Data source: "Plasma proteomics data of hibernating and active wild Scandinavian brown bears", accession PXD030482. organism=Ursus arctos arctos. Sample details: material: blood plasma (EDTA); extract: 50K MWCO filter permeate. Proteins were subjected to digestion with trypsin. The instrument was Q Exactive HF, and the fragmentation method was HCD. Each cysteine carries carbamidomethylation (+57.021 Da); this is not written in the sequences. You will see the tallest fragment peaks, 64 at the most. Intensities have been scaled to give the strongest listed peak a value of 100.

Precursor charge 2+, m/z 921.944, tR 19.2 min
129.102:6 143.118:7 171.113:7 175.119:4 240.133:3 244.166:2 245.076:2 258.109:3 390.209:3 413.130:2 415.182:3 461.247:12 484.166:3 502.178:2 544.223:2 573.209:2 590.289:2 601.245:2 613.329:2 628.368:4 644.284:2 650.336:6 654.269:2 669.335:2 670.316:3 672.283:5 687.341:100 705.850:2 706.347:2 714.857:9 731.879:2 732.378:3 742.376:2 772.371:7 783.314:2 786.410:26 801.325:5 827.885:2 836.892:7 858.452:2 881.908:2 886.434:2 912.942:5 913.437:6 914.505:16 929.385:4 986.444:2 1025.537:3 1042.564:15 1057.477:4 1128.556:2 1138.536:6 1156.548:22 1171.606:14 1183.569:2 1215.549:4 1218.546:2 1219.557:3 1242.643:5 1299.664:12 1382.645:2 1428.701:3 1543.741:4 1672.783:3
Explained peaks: a2 at 143.12; b2 at 171.11; y1 at 175.12; int(ED) at 245.08; int(EQ) at 258.11; y3 at 390.21; b4 at 415.18; y4 at 461.25; b5 at 544.22; y5 at 590.29; b6 at 601.25; a7 at 644.28; y12^2+ at 650.34; b7-H2O at 654.27; y6-H2O at 669.34; y6-NH3 at 670.32; b7 at 672.28; y6 at 687.34; y13-H2O^2+ at 705.85; y13-NH3^2+ at 706.35; y13^2+ at 714.86; y14^2+ at 772.37; b8-H2O at 783.31; y7 at 786.41; b8 at 801.33; y15-H2O^2+ at 827.89; y15^2+ at 836.89; y16^2+ at 886.43; precursor-H2O^2+ at 912.94; precursor-NH3^2+ at 913.44; y8 at 914.51; b9 at 929.39; y9-NH3 at 1025.54; y9 at 1042.56; b10 at 1057.48; a11 at 1128.56; b11-H2O at 1138.54; b11 at 1156.55; y10 at 1171.61; y11 at 1242.64; y12 at 1299.66; b13 at 1382.65; y13 at 1428.70; y14 at 1543.74; y15 at 1672.78
Best match: AVEDEGAEQKVPEATNR
Certainty: confident
Elemental formula: C75H123N23O31 | Monoisotopic mass: 1841.8755 Da | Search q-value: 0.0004 | Protein match: Antithrombin-III (SERPINC1, A0A452RZB4) | Location: 63-79 | Observed mass: 1841.873 Da